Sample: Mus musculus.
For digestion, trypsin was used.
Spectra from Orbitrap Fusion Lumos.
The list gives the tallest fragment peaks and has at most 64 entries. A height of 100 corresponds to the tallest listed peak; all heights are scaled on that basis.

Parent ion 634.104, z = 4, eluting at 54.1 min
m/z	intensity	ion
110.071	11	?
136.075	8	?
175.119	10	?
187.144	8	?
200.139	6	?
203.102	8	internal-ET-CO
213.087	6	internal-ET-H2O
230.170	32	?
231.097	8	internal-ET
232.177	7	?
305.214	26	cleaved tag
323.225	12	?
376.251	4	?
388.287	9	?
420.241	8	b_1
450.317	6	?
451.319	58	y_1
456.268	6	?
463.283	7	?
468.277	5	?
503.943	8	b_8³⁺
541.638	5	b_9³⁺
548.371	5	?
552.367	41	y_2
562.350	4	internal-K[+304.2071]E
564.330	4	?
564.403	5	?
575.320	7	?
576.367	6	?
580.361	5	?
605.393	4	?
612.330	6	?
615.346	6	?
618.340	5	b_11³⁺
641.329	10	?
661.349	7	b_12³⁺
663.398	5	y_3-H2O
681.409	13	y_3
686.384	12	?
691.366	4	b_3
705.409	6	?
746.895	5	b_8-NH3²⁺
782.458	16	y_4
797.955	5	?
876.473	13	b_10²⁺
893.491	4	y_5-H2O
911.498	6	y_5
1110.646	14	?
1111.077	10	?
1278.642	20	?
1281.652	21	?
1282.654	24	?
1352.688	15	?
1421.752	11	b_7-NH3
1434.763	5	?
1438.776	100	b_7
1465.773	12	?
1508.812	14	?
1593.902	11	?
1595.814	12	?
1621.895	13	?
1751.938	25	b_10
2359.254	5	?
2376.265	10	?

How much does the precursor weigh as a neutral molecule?
2532.387 Da [(m/z − 1.00728) × 4].

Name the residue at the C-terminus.
The residue is lysine (K).

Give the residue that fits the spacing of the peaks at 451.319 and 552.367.
The gap amounts to 101.048; the matching residue is threonine (T) at residue mass 101.048.

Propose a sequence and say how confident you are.
1. [+304.2071]-DRDK[+304.2071]EADALETETK[+304.2071], 0.99